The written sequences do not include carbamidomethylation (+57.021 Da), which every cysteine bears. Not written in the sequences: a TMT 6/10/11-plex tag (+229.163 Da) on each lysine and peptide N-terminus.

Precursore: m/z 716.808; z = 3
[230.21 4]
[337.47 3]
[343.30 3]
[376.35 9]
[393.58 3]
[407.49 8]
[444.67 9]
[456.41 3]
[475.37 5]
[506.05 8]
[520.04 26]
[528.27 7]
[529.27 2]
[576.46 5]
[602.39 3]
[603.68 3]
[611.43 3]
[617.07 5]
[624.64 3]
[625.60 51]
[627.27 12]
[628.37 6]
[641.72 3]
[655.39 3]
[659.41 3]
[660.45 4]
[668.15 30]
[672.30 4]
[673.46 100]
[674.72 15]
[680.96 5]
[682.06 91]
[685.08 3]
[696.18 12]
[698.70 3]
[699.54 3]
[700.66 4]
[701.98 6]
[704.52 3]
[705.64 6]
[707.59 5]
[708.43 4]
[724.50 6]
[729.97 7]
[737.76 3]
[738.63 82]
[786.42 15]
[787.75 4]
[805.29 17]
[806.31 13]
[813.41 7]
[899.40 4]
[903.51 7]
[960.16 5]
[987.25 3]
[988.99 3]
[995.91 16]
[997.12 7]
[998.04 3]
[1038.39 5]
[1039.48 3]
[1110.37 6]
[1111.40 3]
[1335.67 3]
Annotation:
- 376.35: y1 +K
- 475.37: y2 +V
- 576.46: y3 +T
- 673.46: y4 +P
- 786.42: y5 +I
- 899.40: y6 +I
- 1335.67: y10
- 668.15: y10++
- 903.51: y12++ +LK
- 343.30: b1 +L
- 813.41: b3 +LK
- 520.04: b5++ +PQ
- 625.60: b7++ +PN
- 682.06: b8++ +I
- 738.63: b9++ +I
- 655.39: y4-H2O
Best match: LLKPQPNIIPTVK [99%]
Modified residues: only the fixed ones
Share of listed intensity explained: 62%
Protein match: Translocation protein SEC63 homolog (SEC63, Q9UGP8)
Taxon: Homo sapiens
Measured neutral mass: 2147.402 Da
Order not fixed by the main ion series: L2-K3, P4-Q5, P6-N7

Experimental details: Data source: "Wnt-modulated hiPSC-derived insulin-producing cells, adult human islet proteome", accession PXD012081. The sample analysed here came from Homo sapiens. Sample conditions: run type: fraction series; material: hiPSC-derived pancreatic endocrine cells and adult pancreatic islets (mixed in TMT pool); extract: basic pH reversed-phase peptide fraction. Proteins were digested with trypsin. Mass spectrometer: Orbitrap Fusion. Fragmentation method: CID. Low-resolution MS/MS; allow 0.5 m/z on fragment masses.